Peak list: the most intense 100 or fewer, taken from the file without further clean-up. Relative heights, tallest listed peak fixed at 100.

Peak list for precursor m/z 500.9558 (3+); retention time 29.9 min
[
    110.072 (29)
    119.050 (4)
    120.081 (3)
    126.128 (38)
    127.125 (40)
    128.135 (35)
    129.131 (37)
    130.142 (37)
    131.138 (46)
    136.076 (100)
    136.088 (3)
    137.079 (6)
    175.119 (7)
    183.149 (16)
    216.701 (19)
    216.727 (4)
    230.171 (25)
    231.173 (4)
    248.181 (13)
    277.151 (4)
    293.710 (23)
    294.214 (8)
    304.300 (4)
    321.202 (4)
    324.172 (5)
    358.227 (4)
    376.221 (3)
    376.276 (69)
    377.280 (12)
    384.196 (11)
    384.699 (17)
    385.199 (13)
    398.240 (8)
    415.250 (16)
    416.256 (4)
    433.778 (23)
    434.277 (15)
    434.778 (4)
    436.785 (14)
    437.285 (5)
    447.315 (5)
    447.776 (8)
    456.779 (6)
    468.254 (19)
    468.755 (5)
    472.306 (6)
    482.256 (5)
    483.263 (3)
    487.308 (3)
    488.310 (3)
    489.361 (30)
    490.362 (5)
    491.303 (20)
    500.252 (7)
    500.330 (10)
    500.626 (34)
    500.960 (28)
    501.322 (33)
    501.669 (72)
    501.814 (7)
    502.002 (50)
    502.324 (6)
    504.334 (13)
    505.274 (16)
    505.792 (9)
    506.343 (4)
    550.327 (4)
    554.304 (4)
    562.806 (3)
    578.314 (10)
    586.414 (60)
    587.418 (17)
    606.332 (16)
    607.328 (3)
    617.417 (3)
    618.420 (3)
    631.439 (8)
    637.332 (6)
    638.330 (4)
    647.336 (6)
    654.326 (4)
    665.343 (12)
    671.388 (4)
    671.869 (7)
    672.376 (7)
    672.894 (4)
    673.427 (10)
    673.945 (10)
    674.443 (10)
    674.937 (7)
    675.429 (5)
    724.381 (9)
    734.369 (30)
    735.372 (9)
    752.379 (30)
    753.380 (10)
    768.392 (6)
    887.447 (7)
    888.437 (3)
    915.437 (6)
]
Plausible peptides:
#1 [TMT6plex]-GQYSSYPIK[TMT6plex] | confident, 99%
Chemical formula: C64[13C]8H111N13[15N]2O19
Share of listed intensity explained: 50%
Backbone bonds with an ion: 7 of 8
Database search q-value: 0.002
Measured neutral mass: 1499.846 Da
Ion assignments: 126.128 is reporter, 127.125 is reporter, 128.135 is reporter, 129.131 is reporter, 130.142 is reporter, 131.138 is reporter, 136.076 is Imm-Y, 137.079 is Imm-Y isotope, 230.171 is intact tag, 231.173 is intact tag isotope, 293.710 is y3++, 294.214 is y3++ isotope, 376.276 is y1, 377.280 is y1 isotope, 415.250 is b2, 416.256 is b2 isotope, 489.361 is y2, 490.362 is y2 isotope, 578.314 is b3, 586.414 is y3, 587.418 is y3 isotope, 647.336 is b4-H2O, 665.343 is b4, 724.381 is a5, 734.369 is b5-H2O, 735.372 is b5-H2O isotope, 752.379 is b5, 753.380 is b5 isotope, 887.447 is a6, 915.437 is b6

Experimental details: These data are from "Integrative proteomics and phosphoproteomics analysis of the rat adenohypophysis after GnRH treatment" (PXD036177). Source organism: Rattus norvegicus. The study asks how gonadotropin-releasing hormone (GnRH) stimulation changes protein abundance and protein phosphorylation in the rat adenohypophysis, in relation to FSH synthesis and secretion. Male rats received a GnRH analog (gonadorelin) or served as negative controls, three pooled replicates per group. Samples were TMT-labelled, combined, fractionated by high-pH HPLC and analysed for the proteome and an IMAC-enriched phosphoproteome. Experimental condition: material: adenohypophysis; multiplexed conditions: negative control and GnRH (gonadorelin) treated. Digested with trypsin. Instrument: Q Exactive HF; fragmentation: HCD.